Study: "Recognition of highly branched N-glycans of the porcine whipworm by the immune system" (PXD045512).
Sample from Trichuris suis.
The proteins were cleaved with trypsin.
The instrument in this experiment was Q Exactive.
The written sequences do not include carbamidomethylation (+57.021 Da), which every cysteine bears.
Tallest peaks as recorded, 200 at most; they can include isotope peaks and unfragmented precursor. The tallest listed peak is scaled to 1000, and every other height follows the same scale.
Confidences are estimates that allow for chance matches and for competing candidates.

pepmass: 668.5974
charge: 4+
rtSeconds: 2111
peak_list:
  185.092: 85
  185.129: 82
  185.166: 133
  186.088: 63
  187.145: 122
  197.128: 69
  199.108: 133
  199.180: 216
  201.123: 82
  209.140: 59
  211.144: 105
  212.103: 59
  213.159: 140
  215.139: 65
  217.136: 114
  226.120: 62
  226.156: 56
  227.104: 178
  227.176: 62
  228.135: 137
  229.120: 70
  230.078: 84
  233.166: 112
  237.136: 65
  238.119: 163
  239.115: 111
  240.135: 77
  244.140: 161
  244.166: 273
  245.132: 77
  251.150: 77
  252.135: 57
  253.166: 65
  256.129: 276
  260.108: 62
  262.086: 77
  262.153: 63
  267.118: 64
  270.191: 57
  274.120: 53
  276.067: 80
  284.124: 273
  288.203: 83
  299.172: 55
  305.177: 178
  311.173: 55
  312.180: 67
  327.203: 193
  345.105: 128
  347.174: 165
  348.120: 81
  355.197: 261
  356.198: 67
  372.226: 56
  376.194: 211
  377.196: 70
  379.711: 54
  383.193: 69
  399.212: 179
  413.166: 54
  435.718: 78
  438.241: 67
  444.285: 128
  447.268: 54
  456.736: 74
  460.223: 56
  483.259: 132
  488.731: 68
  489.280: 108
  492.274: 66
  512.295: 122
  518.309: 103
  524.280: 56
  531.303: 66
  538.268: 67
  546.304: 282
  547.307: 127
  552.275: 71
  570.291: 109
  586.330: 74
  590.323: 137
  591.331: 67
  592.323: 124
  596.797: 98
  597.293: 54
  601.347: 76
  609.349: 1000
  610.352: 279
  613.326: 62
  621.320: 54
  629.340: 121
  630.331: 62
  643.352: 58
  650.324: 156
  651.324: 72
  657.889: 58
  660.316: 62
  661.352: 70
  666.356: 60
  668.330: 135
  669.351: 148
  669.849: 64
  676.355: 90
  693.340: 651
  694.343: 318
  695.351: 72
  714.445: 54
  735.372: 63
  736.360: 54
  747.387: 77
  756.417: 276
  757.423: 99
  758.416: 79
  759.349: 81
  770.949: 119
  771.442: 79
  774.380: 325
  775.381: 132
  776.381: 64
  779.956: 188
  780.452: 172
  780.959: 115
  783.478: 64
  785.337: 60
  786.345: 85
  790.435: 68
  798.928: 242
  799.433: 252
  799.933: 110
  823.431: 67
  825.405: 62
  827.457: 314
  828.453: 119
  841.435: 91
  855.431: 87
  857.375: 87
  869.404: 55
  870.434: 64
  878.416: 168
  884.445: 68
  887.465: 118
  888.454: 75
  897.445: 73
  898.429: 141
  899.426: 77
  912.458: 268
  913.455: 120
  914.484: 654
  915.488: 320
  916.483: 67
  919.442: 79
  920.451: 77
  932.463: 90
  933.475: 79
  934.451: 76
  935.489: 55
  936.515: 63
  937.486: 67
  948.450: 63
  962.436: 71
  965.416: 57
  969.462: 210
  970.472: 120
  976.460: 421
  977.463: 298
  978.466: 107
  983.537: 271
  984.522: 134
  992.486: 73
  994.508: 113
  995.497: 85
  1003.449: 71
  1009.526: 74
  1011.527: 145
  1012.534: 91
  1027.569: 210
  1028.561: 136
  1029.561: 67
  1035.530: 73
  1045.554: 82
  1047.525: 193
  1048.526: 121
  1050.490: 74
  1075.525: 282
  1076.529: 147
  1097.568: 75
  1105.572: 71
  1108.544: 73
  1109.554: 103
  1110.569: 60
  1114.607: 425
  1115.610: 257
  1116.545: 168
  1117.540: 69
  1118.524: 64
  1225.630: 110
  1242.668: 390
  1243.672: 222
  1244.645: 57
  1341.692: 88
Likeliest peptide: LRFEM(ox)PEGVPSAVQSLSAFPLSHR, firm
Modified residues: oxidation on M5
Chemical formula: C119H187N33O35S
Calculated mass: 2670.3588 Da
Mass error: +0.6 ppm
Intensity explained: 47%
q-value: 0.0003
Observed mass: 2670.360 Da
Peaks accounted for:
238.119 internal PSA-H2O
253.166 b2-NH3
256.129 internal PSA
270.191 b2
284.124 internal PEG
299.172 internal AVQ
305.177 y5^2
312.180 y2
347.174 b5^2
355.197 internal VPSA
356.198 internal VPSA isotope
383.193 internal PEGV
399.212 y3
460.223 b7^2
483.259 internal PSAVQ
488.731 b8^2
512.295 y4
518.309 a4
538.268 b9^2
546.304 b4
547.307 b4 isotope
570.291 internal PSAVQS
592.323 y5-NH3
609.349 y5
610.352 y5 isotope
613.326 y11-NH3^2
629.340 b5-CH4SO
693.340 b5
694.343 b5 isotope
695.351 b5 2nd isotope
756.417 y6
757.423 y6 isotope
798.928 y15^2
799.433 y15^2 isotope
799.933 y15^2 2nd isotope
827.457 y7
870.434 b16-H2O^2
912.458 b8-CH4SO
913.455 b8-CH4SO isotope
914.484 y8
915.488 y8 isotope
916.483 y8 2nd isotope
919.442 b7
920.451 b7 isotope
976.460 b8
977.463 b8 isotope
978.466 b8 2nd isotope
1011.527 b9-CH4SO
1012.534 b9-CH4SO isotope
1027.569 y9
1075.525 b9
1076.529 b9 isotope
1097.568 y10-NH3
1114.607 y10
1115.610 y10 isotope
1225.630 y11-NH3
1242.668 y11
1243.672 y11 isotope